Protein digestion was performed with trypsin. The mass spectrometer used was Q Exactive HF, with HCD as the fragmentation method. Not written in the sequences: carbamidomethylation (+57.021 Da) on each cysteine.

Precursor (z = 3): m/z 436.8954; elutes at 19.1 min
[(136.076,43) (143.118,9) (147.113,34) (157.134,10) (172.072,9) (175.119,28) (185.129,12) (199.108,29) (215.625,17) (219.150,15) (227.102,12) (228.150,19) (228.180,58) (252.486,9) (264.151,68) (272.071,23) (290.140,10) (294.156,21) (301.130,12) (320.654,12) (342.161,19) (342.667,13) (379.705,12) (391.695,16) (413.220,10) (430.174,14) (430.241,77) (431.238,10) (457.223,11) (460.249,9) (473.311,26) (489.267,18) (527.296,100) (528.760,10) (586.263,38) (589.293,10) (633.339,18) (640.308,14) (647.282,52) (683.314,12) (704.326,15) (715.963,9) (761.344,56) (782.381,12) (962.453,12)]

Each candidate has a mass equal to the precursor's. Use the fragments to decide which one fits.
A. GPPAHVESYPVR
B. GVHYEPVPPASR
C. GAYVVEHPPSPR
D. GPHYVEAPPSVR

Option B. Counting the matched b and y ions gives 1 for A, 12 for B, 1 for C and 3 for D.

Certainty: 99%
Fragment matches: imm Y 136.076; y1+ 175.119; internal-EP-CO 199.108; y4++ 215.625; internal-EP 227.102; y5++ 264.151; b3+ 294.156; internal-HY 301.130; b6++ 342.161; b7++ 391.695; y4-NH3+ 413.220; internal-HYE 430.174; y4+ 430.241; b4+ 457.223; y5+ 527.296; b5+ 586.263; b6+ 683.314; b7+ 782.381
Apparently also in the isolation window: IGDEDIGR, charge 2, m/z 437.72; its peaks: y4+ 460.249; y5+ 589.293; y6+ 704.326; y7+ 761.344